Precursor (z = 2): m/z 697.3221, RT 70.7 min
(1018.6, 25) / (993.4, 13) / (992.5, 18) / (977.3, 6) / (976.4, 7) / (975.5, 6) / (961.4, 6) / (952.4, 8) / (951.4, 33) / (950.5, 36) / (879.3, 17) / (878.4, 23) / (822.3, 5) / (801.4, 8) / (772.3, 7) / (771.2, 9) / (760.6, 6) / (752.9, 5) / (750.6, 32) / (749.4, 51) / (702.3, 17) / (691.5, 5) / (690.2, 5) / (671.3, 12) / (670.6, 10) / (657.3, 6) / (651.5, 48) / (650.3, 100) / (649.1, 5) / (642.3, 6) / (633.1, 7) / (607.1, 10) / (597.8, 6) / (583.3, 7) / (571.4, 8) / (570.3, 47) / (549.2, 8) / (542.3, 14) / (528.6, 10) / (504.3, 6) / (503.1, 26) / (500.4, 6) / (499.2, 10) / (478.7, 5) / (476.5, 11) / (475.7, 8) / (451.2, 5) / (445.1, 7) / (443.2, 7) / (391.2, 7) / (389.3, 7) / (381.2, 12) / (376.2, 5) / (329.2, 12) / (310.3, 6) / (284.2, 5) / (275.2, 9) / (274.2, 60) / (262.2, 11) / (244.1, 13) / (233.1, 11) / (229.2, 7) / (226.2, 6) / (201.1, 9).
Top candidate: DIFGC[Carbamidomethyl]VC[Carbamidomethyl]VNPGR
Confidence in the match: 90%
Monoisotopic mass: 1392.6278 Da
Intensity explained: 13%
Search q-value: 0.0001
Species: Mus musculus
Ions assigned: {"y3": 329.2, "y4": 443.2, "y5": 542.3, "y6": 702.3, "y7": 801.4, "y8": 961.4, "y9": 1018.6, "y10^2": 583.3, "b2": 229.2, "b3": 376.2, "a2": 201.1}

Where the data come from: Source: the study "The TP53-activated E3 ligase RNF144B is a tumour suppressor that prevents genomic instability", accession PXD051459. Sample origin: Mus musculus. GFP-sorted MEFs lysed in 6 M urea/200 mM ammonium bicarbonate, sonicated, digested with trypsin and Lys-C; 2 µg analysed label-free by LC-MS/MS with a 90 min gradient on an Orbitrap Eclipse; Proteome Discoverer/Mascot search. Enzymatic digestion was performed using trypsin. Recorded with HCD fragmentation (instrument: Orbitrap Eclipse). The fragment scans are low resolution (about ±0.5 m/z).